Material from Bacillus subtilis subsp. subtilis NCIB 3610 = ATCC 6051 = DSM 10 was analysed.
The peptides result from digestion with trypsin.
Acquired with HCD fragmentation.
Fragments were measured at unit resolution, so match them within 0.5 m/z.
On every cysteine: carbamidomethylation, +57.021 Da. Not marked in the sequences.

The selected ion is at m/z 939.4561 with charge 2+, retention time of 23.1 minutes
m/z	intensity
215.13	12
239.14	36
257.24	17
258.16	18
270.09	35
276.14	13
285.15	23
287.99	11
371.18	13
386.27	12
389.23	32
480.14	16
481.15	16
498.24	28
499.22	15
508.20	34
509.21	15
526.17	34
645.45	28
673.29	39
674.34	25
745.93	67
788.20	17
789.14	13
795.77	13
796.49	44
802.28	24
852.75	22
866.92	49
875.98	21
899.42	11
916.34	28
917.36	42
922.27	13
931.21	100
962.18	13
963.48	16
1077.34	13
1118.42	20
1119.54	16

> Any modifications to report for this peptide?
None to report.

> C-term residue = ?
Lysine, i.e. K.

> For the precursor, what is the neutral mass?
1876.898 Da [(m/z − 1.00728) × 2].

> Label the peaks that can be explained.
276.14 → y2+ +EK
788.20 → y6+
916.34 → y7+ +Q
1118.42 → y9+ +SD
795.77 → y13++
852.75 → y14++ +I
287.99 → b3+ +SSI
526.17 → b5+ +TH
673.29 → b6+ +F
962.18 → b9+ +SSD
258.16 → y2-H2O+
899.42 → y7-NH3+
270.09 → b3-H2O+
508.20 → b5-H2O+
498.24 → a5+
371.18 → b4-H2O+ or y3-H2O+
389.23 → y3+ or b4+
931.21 → parent-NH3++
509.21 → b5-H2O+ 13C
1119.54 → y9+ 13C

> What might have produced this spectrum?
1. SSITHFSSDQNRELEK: 99%

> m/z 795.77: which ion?
m/z 795.77 is y13++: the last 13 residues (THFSSDQNRELEK), charge 2+.

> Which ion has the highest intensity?
The ion parent-NH3++ gives the peak at m/z 931.21; it corresponds to the whole peptide after loss of ammonia.